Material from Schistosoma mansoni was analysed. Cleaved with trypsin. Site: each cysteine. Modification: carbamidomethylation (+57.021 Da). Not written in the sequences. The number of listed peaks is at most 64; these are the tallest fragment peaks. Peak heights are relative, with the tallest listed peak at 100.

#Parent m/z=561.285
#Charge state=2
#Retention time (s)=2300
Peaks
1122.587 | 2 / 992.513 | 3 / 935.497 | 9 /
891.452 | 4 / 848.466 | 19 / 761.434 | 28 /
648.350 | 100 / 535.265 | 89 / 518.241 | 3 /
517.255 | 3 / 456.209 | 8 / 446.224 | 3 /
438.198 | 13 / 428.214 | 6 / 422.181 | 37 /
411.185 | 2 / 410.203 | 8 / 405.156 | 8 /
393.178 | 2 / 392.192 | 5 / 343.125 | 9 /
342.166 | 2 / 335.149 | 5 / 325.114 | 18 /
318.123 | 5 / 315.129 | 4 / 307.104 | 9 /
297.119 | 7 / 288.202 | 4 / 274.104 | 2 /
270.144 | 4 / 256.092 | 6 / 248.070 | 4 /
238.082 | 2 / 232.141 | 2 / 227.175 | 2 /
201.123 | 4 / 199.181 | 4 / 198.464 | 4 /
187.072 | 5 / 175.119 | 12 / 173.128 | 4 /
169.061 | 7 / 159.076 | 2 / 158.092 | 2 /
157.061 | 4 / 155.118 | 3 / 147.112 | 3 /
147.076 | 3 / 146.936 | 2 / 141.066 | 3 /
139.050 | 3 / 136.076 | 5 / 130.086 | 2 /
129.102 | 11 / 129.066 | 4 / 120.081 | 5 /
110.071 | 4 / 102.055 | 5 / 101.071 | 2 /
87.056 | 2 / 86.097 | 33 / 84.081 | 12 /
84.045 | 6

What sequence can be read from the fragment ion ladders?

Since the precursor at m/z 561.285 has charge 2+, its neutral mass is 1120.555 Da.

y series (read from the C-terminus; start 19.018, water plus a proton):
y1 175.119: +156.101 = R
y2 335.149: +160.030 = C(+57.02)
y3 422.181: +87.032 = S
y4 535.265: +113.084 = L/I
y5 648.350: +113.085 = L/I
y6 761.434: +113.084 = L/I
y7 848.466: +87.032 = S
y8 935.497: +87.031 = S
y9 992.513: +57.016 = G
MH+ exceeds the last y ion by 129.05, corresponding to E

b ladder as read from the N-terminus, with a proton (1.007) as the base:
b(n) 187.072: +186.065 = possibly W, or A + D, or E + G
b(n) 274.104: +87.032 = S

The match is the peptide EGSSLILSCR. Its calculated mass is 1120.555 Da. The mass differences alone cannot distinguish L from I.

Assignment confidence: 99%
Explained peaks:
y_1: 175.119
y_2: 335.149
y_3: 422.181
y_4: 535.265
y_5: 648.350
y_6: 761.434
y_7: 848.466
y_8: 935.497
y_9: 992.513
b_2: 187.072
b_3: 274.104
y_1-NH3: 158.092
y_2-NH3: 318.123
y_3-NH3: 405.156
y_4-H2O: 517.255
y_4-NH3: 518.241
b_2-H2O: 169.061
b_3-H2O: 256.092
b_4-H2O: 343.125
b_5-H2O: 456.209
a_1: 102.055
a_2: 159.076
internal SL-CO: 173.128
internal LI-CO: 199.181
internal SL: 201.123
internal LI: 227.175
internal SC: 248.070
imm E-H2O: 84.045
imm L/I: 86.097